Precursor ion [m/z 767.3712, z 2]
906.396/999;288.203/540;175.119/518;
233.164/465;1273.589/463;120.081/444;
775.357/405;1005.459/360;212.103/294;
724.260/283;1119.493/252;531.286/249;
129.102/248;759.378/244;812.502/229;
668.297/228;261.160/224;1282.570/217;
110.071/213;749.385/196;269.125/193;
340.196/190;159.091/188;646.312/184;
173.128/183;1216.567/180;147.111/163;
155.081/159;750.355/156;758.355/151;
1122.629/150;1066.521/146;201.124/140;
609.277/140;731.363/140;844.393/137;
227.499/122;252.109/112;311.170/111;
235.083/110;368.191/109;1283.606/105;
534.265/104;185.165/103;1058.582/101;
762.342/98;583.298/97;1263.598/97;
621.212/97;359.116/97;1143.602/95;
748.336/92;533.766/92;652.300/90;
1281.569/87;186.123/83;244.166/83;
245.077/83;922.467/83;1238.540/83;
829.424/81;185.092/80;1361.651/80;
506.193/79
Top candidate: FLGPNVMEDQDLR - 0.99
Formula: C66H104N18O22S
Monoisotopic mass: 1532.7293 Da
Precursor mass error: -1.0 ppm
Intensity explained: 55%
Backbone bonds with an ion: 10 of 12
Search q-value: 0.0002
Protein: Ankyrin repeat and SAM domain-containing protein 1A (ANKS1A, A0A3Q1MSQ6)
Residues: 752-764
Measured neutral mass: 1532.728 Da
Fragment annotation: 120.081 -> F immonium, 155.081 -> internal GP, 175.119 -> y1, 212.103 -> internal PN, 233.164 -> a2, 245.077 -> internal ED, 261.160 -> b2, 269.125 -> internal GPN, 288.203 -> y2, 311.170 -> internal PNV, 359.116 -> internal DQD, 368.191 -> internal GPNV, 531.286 -> y4, 646.312 -> y5, 758.355 -> p-H2O++, 759.378 -> b7, 775.357 -> y6, 906.396 -> y7, 1005.459 -> y8, 1119.493 -> y9, 1216.567 -> y10, 1273.589 -> y11

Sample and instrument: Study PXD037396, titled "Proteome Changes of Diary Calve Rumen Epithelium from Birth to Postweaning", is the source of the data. Source organism: Bos taurus. The sample: strain: Holstein; material: rumen epithelium. Cleaved with trypsin. Fragment spectra were generated by HCD and measured on Q Exactive HF.